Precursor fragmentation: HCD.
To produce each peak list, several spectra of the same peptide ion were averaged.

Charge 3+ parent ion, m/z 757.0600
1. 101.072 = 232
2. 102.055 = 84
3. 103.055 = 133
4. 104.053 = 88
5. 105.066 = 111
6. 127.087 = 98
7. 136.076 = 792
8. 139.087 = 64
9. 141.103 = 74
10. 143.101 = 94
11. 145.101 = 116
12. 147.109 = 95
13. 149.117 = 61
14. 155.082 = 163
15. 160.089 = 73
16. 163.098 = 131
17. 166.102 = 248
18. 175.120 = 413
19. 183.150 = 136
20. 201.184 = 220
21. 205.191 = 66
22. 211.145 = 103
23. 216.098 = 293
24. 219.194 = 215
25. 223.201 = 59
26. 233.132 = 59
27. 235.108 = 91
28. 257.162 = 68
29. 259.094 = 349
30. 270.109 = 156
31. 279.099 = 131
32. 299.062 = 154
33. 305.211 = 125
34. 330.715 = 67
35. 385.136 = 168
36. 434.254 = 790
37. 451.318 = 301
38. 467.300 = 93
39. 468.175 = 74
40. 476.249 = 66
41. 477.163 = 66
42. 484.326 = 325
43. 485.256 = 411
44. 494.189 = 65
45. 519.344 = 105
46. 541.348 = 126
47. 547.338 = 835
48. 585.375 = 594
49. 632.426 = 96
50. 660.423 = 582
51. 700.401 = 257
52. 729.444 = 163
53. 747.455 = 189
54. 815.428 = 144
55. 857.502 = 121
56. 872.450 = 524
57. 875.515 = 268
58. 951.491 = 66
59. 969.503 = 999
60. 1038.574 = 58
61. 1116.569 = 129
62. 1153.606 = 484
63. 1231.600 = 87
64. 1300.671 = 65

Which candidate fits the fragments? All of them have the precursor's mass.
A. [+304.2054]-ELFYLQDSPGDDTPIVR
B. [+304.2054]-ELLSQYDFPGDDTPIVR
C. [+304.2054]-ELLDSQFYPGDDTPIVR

Pick B, [+304.2054]-ELLSQYDFPGDDTPIVR. Matched b and y ions stand at 12 for A, 18 for B and 12 for C.

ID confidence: almost certain
Annotated peaks: 969.503 is y9 | 547.338 is b2 | 136.076 is imm(Y) | 434.254 is b1 | 585.375 is y5 | 660.423 is b3 | 872.450 is y8 | 1153.606 is b7 | 175.120 is y1 | 485.256 is y9^2 | 484.326 is y4 | 216.098 is internal SQ | 875.515 is b5 | 700.401 is y6 | 101.072 is imm(Q) | 747.455 is b4 | 385.136 is internal PGDD | 155.082 is internal PG | 729.444 is b4-H2O | 270.109 is internal PGD | 815.428 is y7 | 183.150 is internal PI-CO | 279.099 is internal YD | 1116.569 is y10 | 305.211 is intact tag | 857.502 is b5-H2O | 519.344 is a2 | 211.145 is internal PI | 127.087 is internal PG-CO | 632.426 is a3 | 467.300 is y4-NH3 | 1231.600 is y11 | 102.055 is imm(E) | 257.162 is y2-NH3 | 476.249 is y9-H2O^2 | 951.491 is y9-H2O | 1300.671 is b8 | 494.189 is internal SQYD | 1038.574 is b6